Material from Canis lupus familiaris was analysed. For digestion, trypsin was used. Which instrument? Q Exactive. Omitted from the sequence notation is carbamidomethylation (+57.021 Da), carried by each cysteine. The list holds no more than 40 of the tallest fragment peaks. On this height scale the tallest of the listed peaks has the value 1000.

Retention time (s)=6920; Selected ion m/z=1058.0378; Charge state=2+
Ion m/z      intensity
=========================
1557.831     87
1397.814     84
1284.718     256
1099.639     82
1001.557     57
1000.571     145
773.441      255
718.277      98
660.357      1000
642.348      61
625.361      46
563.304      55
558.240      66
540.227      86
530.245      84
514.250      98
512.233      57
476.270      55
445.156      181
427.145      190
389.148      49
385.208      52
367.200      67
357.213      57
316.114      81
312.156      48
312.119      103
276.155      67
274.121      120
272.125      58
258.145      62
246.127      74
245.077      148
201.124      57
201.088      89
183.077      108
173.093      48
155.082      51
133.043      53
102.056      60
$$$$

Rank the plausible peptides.
1. EAEDICIGQVNILPSSIEK - 0.99

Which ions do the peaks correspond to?
102.056 [a(1)], 133.043 [immonium C(cam)], 173.093 [a(2)], 183.077 [b(2)-H2O], 201.088 [b(2)], 201.124 [int SI], 245.077 [int ED], 246.127 [int IC-CO], 258.145 [y(2)-H2O], 272.125 [int PSS], 274.121 [int IC], 276.155 [y(2)], 312.119 [b(3)-H2O], 316.114 [int AED], 385.208 [int LPSS], 389.148 [int DIC], 427.145 [b(4)-H2O], 445.156 [b(4)], 476.270 [y(4)], 514.250 [int PSSIE], 530.245 [a(5)], 540.227 [b(5)-H2O], 558.240 [b(5)], 563.304 [y(5)], 642.348 [y(6)-H2O], 660.357 [y(6)], 718.277 [b(6)], 773.441 [y(7)], 1000.571 [y(9)], 1099.639 [y(10)], 1284.718 [y(12)], 1397.814 [y(13)], 1557.831 [y(14)]

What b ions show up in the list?
b2, b4, b5 and b6.

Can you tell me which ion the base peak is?
The ion y(6) gives the peak at m/z 660.357; it corresponds to the last 6 residues (PSSIEK), charge 1+.

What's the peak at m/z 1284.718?
m/z 1284.718 is labelled y(12), which refers to the last 12 residues (GQVNILPSSIEK), charge 1+.

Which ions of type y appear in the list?
y2, y4, y5, y6, y7, y9, y10, y12, y13 and y14.